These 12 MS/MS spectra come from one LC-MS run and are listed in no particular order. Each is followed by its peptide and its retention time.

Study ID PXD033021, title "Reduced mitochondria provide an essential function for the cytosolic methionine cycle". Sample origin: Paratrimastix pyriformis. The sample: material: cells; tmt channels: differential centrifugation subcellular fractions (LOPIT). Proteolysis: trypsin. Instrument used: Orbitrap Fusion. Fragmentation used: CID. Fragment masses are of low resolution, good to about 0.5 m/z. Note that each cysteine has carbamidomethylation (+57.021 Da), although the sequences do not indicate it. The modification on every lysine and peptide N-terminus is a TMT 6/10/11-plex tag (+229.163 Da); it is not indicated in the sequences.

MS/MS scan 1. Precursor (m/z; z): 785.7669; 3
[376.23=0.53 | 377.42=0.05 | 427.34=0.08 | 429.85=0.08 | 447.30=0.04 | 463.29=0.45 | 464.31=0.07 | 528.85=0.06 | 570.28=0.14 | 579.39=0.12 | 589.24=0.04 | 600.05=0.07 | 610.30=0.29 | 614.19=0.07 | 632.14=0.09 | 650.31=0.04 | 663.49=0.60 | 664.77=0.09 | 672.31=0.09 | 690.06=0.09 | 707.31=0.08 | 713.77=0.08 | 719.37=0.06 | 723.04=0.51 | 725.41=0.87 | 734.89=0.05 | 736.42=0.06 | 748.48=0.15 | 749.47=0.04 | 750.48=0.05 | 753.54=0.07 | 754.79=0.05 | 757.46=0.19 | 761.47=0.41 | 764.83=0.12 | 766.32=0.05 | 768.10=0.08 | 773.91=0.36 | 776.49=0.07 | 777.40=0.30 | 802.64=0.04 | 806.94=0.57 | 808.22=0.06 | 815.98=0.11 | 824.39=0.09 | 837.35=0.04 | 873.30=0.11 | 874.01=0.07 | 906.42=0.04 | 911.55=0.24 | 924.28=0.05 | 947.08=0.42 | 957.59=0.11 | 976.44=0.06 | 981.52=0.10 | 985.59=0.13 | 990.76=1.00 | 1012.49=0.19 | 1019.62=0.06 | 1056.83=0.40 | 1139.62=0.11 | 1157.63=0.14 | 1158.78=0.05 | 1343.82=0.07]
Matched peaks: y1 = 376.23, y2 = 463.29, y3 = 610.30, y4 = 725.41, y5 = 824.39, y6 = 911.55, y7 = 1012.49, y8²⁺ = 600.05, y9²⁺ = 650.31, b5 = 761.47, b7 = 957.59, b8²⁺ = 528.85, b9 = 1157.63, b9²⁺ = 579.39, b10 = 1343.82, b10²⁺ = 672.31, b11²⁺ = 723.04, b12²⁺ = 766.32, b13²⁺ = 815.98, b14²⁺ = 873.30, b15²⁺ = 947.08, b16²⁺ = 990.76, y4-H2O = 707.31, b9-H2O = 1139.62, b9-H2O²⁺ = 570.28, b10-H2O²⁺ = 663.49, b12-H2O²⁺ = 757.46, b13-H2O²⁺ = 806.94, b16-H2O²⁺ = 981.52, y1+i = 377.42, y2+i = 464.31, b9+i = 1158.78
Best hit: STTLEPVVTWTSVDFSK
Confidence: 99%
RT (min): 140.2

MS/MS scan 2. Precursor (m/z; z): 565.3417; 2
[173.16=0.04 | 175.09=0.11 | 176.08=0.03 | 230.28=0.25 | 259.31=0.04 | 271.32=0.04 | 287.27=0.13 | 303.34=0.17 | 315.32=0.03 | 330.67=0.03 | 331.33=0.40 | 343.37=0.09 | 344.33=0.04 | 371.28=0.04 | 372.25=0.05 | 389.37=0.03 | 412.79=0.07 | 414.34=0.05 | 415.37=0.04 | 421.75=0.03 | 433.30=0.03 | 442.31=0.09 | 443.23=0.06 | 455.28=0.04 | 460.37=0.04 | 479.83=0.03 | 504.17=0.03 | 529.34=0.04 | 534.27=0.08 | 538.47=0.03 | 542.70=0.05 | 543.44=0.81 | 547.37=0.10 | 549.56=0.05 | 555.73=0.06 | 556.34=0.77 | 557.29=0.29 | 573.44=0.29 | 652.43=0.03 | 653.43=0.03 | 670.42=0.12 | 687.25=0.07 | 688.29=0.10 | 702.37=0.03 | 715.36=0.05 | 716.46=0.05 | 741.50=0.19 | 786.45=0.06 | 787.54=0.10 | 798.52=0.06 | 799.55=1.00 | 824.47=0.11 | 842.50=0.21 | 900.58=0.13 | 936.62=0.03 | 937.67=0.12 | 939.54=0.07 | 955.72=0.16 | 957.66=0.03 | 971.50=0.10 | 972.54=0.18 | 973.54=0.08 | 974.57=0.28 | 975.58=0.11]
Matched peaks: y1 = 175.09, y3 = 389.37, y4 = 460.37, y5 = 573.44, y5²⁺ = 287.27, y7 = 799.55, b1 = 331.33, b4 = 670.42, b5 = 741.50, b6 = 842.50, b7 = 955.72, y2-NH3 = 271.32, y3-H2O = 371.28, y3-NH3 = 372.25, y4-H2O = 442.31, b4-H2O = 652.43, b6-H2O = 824.47, b7-H2O = 937.67, a1 = 303.34, a3 = 529.34, precursor-H2O²⁺ = 556.34
Best hit: TPELATIR
Confidence: 99%
RT (min): 74.3

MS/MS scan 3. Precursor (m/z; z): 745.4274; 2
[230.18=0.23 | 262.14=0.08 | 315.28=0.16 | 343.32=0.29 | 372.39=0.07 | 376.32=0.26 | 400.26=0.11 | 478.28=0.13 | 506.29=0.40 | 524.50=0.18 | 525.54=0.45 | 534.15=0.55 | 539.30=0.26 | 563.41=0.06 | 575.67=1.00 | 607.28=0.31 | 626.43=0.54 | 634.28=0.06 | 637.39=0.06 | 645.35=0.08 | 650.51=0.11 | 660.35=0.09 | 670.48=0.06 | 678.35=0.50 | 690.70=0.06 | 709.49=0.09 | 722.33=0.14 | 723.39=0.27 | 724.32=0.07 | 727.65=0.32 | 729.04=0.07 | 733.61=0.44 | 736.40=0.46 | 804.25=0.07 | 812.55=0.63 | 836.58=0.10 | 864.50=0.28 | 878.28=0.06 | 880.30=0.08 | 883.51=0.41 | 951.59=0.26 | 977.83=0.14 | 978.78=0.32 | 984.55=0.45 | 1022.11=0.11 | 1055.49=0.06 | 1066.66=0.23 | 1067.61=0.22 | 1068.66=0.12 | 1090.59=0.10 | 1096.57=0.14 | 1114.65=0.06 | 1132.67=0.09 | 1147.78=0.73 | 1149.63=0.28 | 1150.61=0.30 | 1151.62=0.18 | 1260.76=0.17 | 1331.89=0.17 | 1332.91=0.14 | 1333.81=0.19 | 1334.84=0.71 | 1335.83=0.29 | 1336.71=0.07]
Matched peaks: y1 = 376.32, y2 = 539.30, y3 = 626.43, y4 = 812.55, y5 = 883.51, y6 = 984.55, y7 = 1147.78, b1 = 343.32, b2 = 506.29, b3 = 607.28, b4 = 678.35, b5 = 864.50, b6 = 951.59, b7 = 1114.65, b4-H2O = 660.35, b7-H2O = 1096.57, a1 = 315.28, a2 = 478.28, precursor-H2O²⁺ = 736.40
Best hit: LYTAWSYK
Confidence: 99%
RT (min): 109.2

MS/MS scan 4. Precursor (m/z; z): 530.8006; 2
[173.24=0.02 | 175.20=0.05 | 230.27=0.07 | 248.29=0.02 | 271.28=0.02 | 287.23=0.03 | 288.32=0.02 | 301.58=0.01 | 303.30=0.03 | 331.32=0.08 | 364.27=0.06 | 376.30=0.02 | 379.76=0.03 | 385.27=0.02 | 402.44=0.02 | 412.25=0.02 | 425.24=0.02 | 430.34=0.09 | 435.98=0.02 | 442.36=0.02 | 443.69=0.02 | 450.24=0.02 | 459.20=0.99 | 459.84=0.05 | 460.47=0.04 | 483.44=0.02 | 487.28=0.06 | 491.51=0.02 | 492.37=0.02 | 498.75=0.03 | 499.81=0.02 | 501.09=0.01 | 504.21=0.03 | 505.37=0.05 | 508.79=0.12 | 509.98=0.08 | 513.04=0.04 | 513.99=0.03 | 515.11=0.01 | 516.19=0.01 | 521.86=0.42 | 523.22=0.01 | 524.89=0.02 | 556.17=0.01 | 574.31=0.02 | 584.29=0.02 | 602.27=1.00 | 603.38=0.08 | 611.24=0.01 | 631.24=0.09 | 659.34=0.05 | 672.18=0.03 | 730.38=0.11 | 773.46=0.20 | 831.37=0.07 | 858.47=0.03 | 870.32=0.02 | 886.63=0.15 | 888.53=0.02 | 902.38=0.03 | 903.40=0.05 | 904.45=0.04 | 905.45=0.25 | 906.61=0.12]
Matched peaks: y1 = 175.20, y4 = 459.20, y4²⁺ = 230.27, y6 = 631.24, y7 = 730.38, b1 = 331.32, b2 = 430.34, b3 = 487.28, b4 = 602.27, b5 = 659.34, b6 = 773.46, b7 = 886.63, a1 = 303.30, a7 = 858.47, precursor-H2O²⁺ = 521.86, b4+i = 603.38
Best hit: TVGDGNLR
Confidence: 99%
RT (min): 47.5

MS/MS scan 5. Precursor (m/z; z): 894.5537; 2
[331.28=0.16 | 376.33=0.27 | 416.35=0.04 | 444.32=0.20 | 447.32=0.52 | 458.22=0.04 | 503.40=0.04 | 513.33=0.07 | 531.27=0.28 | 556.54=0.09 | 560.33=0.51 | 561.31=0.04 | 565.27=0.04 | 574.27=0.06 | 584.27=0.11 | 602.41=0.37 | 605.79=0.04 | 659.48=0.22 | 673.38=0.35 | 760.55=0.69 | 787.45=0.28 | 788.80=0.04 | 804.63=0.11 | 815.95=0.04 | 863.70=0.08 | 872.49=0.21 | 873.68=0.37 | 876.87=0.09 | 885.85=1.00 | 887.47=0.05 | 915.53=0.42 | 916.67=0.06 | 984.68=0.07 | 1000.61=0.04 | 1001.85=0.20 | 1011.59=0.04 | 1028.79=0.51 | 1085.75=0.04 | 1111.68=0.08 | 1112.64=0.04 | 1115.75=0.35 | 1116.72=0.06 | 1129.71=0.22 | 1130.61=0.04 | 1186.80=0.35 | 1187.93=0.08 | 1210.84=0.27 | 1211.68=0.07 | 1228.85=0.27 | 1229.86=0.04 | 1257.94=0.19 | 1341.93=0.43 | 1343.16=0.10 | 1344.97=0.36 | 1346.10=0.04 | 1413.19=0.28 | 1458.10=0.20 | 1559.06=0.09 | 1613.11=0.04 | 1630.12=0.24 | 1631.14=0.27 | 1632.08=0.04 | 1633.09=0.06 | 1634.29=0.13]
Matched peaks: y1 = 376.33, y2 = 447.32, y3 = 560.33, y4 = 659.48, y5 = 760.55, y6 = 873.68, y7 = 1001.85, y8 = 1115.75, y9 = 1186.80, y10 = 1257.94, y11 = 1344.97, y12 = 1458.10, b1 = 331.28, b2 = 444.32, b3 = 531.27, b4 = 602.41, b5 = 673.38, b6 = 787.45, b7 = 915.53, b8 = 1028.79, b9 = 1129.71, b10 = 1228.85, b11 = 1341.93, y7-NH3 = 984.68, b3-H2O = 513.33, b4-H2O = 584.27, b8-NH3 = 1011.59, b9-H2O = 1111.68, b10-H2O = 1210.84, a2 = 416.35, a3 = 503.40, a7 = 887.47, a8 = 1000.61, precursor-H2O²⁺ = 885.85, y3+i = 561.31, b7+i = 916.67, y8+i = 1116.72, b9+i = 1130.61, y9+i = 1187.93, b10+i = 1229.86, y11+i = 1346.10
Best hit: TLSAANQITVIAK
Confidence: 99%
RT (min): 105.9

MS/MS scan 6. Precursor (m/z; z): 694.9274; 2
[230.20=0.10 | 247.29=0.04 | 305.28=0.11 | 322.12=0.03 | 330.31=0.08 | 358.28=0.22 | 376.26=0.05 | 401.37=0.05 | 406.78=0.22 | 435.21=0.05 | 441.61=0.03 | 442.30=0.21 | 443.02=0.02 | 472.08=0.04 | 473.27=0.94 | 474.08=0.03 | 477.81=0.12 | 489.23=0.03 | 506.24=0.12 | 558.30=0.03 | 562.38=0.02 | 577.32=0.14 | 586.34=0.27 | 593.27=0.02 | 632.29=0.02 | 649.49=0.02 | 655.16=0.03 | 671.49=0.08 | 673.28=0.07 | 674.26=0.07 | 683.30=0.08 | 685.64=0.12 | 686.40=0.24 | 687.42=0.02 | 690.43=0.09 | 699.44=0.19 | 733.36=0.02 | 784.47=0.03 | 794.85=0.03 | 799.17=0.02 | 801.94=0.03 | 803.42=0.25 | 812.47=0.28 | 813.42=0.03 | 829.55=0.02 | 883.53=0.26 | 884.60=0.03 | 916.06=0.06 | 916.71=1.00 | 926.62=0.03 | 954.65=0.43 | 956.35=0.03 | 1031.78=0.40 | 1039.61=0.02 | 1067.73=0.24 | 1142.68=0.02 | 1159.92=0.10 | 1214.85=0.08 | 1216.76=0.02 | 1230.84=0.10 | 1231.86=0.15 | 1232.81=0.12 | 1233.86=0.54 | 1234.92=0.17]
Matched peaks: y2 = 322.12, y3 = 435.21, y4 = 506.24, y5 = 577.32, y6 = 690.43, y7 = 803.42, y8 = 916.71, y9 = 1031.78, b1 = 358.28, b2 = 473.27, b3 = 586.34, b4 = 699.44, b5 = 812.47, b6 = 883.53, b7 = 954.65, b8 = 1067.73, b9 = 1214.85, y4-NH3 = 489.23, a1 = 330.31, a3 = 558.30, a4 = 671.49, a7 = 926.62, b2+i = 474.08, b5+i = 813.42, b6+i = 884.60
Best hit: QDLLLAALFR
Confidence: 99%
RT (min): 154.0

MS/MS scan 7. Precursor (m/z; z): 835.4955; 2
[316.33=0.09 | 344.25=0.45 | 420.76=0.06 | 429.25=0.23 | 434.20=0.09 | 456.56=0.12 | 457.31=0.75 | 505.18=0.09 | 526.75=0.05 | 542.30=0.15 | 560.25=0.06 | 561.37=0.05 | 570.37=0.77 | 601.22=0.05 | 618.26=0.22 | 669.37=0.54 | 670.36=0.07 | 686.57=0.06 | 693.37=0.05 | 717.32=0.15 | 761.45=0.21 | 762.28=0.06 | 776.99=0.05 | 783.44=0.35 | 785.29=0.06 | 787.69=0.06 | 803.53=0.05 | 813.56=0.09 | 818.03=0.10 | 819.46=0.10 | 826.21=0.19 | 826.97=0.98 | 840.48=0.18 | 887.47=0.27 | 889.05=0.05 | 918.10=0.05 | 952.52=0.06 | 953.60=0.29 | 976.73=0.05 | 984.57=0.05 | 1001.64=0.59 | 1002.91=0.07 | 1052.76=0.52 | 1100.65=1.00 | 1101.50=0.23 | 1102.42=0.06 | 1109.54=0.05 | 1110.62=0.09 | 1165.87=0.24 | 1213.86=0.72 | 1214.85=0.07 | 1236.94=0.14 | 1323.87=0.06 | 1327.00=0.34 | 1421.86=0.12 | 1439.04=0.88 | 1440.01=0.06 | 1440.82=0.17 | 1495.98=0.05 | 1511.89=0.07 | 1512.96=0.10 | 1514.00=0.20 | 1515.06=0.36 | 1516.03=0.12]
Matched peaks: y4 = 434.20, y5 = 505.18, y6 = 618.26, y7 = 717.32, y9 = 887.47, y10 = 1001.64, y11 = 1100.65, y12 = 1213.86, y13 = 1327.00, b1 = 344.25, b2 = 457.31, b3 = 570.37, b4 = 669.37, b5 = 783.44, b6 = 840.48, b7 = 953.60, b8 = 1052.76, b9 = 1165.87, b10 = 1236.94, b11 = 1323.87, b12 = 1439.04, b13 = 1495.98, y6-NH3 = 601.22, y8-NH3 = 813.56, y10-NH3 = 984.57, b12-NH3 = 1421.86, a1 = 316.33, a2 = 429.25, a3 = 542.30, precursor-H2O²⁺ = 826.97, b4+i = 670.36, y11+i = 1101.50, y12+i = 1214.85, b12+i = 1440.01
Best hit: NLIVNGLVLASDGR
Confidence: 99%
RT (min): 127.0

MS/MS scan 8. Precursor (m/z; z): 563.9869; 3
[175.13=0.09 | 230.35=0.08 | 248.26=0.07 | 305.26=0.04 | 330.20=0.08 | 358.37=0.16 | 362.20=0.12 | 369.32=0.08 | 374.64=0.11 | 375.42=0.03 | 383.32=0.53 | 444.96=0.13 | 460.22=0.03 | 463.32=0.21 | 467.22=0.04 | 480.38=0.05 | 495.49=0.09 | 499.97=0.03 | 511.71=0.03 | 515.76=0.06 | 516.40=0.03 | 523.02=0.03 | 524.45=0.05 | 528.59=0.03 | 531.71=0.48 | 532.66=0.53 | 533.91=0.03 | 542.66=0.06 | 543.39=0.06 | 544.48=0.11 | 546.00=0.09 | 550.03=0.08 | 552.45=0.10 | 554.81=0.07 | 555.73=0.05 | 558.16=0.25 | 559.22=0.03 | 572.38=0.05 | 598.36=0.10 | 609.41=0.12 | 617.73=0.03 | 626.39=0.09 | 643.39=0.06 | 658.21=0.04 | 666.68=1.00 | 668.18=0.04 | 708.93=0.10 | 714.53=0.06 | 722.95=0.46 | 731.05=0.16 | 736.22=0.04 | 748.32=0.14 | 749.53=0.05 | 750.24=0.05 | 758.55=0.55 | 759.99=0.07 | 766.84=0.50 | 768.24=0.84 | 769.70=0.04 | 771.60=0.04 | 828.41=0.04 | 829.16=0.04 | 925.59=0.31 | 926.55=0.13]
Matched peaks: y1 = 175.13, y5 = 572.38, y6 = 643.39, y7 = 714.53, y8 = 771.60, y10 = 925.59, y10²⁺ = 463.32, y13²⁺ = 598.36, b1 = 358.37, b2 = 495.49, b2²⁺ = 248.26, b3 = 552.45, b4²⁺ = 305.26, b5²⁺ = 383.32, b12²⁺ = 666.68, b13²⁺ = 722.95, b14²⁺ = 758.55, y6-NH3 = 626.39, b12³⁺ or y14³⁺ = 444.96, b4 or b11²⁺ = 609.41, precursor-H2O³⁺ = 558.16, y10+i = 926.55
Best hit: QHGGRPGGAAVNLAR
Confidence: 99%
RT (min): 35.6

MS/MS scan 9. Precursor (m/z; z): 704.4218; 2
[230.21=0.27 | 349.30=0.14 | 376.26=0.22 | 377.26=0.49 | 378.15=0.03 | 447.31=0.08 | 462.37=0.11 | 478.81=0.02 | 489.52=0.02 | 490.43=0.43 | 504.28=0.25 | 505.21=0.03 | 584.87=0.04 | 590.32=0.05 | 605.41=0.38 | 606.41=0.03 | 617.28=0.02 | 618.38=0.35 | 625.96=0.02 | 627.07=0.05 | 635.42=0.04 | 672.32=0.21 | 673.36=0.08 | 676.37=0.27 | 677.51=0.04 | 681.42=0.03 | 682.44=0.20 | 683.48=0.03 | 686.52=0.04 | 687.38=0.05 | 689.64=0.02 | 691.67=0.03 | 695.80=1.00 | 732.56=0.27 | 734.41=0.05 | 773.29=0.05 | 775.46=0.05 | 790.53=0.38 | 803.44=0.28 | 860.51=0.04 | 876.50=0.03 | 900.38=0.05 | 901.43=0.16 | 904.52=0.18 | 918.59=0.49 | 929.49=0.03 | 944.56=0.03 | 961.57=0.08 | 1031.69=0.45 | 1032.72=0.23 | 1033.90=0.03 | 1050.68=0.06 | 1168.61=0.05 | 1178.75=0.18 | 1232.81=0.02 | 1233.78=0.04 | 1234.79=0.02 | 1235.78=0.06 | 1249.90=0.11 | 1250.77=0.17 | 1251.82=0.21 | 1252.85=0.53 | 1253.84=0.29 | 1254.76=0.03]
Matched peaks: y1 = 376.26, y2 = 447.31, y3 = 504.28, y4 = 605.41, y5 = 676.37, y6 = 790.53, y7 = 918.59, y8 = 1031.69, b1 = 377.26, b2 = 490.43, b3 = 618.38, b4 = 732.56, b5 = 803.44, b6 = 904.52, b7 = 961.57, y7-NH3 = 901.43, b7-NH3 = 944.56, a1 = 349.30, a2 = 462.37, a3 = 590.32, a5 = 775.46, a6 = 876.50, precursor-H2O²⁺ = 695.80, b1+i = 378.15, y3+i = 505.21, y4+i = 606.41, y5+i = 677.51, y8+i = 1032.72
Best hit: FIQNATGAK
Confidence: 99%
RT (min): 77.1

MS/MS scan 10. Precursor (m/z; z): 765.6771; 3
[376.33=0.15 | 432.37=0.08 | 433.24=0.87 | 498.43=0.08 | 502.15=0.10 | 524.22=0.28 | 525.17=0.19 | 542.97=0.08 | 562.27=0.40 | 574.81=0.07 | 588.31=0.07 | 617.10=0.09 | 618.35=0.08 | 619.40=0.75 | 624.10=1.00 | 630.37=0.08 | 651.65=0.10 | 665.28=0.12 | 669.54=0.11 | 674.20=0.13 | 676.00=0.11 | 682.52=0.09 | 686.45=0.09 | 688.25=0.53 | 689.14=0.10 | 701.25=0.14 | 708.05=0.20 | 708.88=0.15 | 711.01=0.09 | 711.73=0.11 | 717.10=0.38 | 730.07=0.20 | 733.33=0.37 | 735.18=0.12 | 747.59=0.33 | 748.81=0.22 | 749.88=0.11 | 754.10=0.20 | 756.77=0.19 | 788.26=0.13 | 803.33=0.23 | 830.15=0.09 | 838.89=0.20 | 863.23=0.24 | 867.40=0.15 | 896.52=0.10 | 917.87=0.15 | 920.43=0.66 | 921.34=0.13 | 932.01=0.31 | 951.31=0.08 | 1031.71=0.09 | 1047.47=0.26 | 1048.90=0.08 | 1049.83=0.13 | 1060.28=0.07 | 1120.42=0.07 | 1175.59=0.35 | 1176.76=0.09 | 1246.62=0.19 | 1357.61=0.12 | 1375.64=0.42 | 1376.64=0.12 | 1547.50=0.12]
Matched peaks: y1 = 376.33, y2 = 433.24, y3 = 562.27, y4 = 619.40, y6 = 863.23, y6²⁺ = 432.37, y7 = 920.43, y9 = 1120.42, b4 = 674.20, b5 = 803.33, b7 = 1047.47, b8 = 1175.59, b8²⁺ = 588.31, b9 = 1246.62, b9²⁺ = 624.10, b10 = 1375.64, b10²⁺ = 688.25, b11²⁺ = 717.10, b12 = 1547.50, b13²⁺ = 838.89, b15²⁺ = 932.01, b10-H2O = 1357.61, b11-H2O²⁺ = 708.05, b13-H2O²⁺ = 830.15, y7+i = 921.34, b8+i = 1176.76, b10+i = 1376.64
Best hit: DAEEEDEQAEGDEGEGK
Confidence: 99%
RT (min): 57.5

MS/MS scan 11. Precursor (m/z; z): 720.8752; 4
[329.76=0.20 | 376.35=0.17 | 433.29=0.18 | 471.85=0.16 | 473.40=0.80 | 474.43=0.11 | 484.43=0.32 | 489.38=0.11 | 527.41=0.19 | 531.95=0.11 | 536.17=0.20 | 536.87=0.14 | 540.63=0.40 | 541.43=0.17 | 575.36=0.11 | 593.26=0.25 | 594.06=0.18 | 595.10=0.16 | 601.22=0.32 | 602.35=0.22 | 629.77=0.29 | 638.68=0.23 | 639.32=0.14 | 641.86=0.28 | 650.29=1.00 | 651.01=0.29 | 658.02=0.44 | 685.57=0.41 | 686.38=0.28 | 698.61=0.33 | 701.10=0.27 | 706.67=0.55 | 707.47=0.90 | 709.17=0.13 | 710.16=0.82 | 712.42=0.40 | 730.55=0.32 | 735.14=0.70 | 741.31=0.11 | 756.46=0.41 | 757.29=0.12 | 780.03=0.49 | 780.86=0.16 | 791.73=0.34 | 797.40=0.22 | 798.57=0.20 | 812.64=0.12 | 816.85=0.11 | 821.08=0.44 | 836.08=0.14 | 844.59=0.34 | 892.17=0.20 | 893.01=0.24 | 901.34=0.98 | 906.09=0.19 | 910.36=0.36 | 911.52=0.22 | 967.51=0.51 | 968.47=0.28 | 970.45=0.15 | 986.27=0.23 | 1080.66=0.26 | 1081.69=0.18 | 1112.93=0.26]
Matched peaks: y1 = 376.35, y2 = 433.29, y4²⁺ = 329.76, y9²⁺ = 650.29, y10²⁺ = 706.67, y11²⁺ = 756.46, y12²⁺ = 821.08, y13²⁺ = 901.34, y13³⁺ = 601.22, y15²⁺ = 986.27, b5 = 797.40, b6 = 910.36, b7 = 967.51, b8 = 1080.66, b10²⁺ = 685.57, b11²⁺ = 735.14, b12²⁺ = 791.73, y6²⁺ or y10³⁺ = 471.85, b3-H2O or y8²⁺ = 593.26, b6+i = 911.52, b7+i = 968.47, b8+i = 1081.69
Best hit: YFAEGLGLCEVLNNEHFPQGK
Confidence: 99%
RT (min): 133.7

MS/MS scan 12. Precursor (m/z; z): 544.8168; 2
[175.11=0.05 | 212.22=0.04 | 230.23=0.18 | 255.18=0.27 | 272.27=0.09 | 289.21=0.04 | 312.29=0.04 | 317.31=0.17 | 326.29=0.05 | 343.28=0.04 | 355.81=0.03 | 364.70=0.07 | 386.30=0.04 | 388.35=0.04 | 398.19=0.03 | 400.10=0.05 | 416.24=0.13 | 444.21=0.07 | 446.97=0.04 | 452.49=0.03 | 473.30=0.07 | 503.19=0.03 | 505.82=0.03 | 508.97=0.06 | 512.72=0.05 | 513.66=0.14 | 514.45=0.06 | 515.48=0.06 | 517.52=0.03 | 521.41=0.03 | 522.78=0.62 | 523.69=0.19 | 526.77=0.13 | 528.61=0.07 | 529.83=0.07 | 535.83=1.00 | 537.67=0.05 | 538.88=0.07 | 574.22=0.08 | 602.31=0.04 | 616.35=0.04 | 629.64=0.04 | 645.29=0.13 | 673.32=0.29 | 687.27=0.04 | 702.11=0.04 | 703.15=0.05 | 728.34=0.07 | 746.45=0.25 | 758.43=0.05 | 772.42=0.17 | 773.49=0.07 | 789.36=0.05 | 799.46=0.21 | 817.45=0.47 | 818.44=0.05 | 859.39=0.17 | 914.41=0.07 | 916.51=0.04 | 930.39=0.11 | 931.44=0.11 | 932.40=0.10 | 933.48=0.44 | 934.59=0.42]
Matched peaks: y1 = 175.11, y2 = 272.27, y3 = 343.28, y4 = 444.21, y6 = 616.35, y7 = 673.32, y8 = 772.42, b1 = 317.31, b2 = 416.24, b3 = 473.30, b4 = 574.22, b5 = 645.29, b6 = 746.45, b7 = 817.45, b8 = 914.41, y2-NH3 = 255.18, b2-H2O = 398.19, b6-H2O = 728.34, b7-H2O = 799.46, a1 = 289.21, a2 = 388.35, precursor-H2O²⁺ = 535.83, y8+i = 773.49, b7+i = 818.44
Best hit: SVGTATAPR
Confidence: 99%
RT (min): 41.7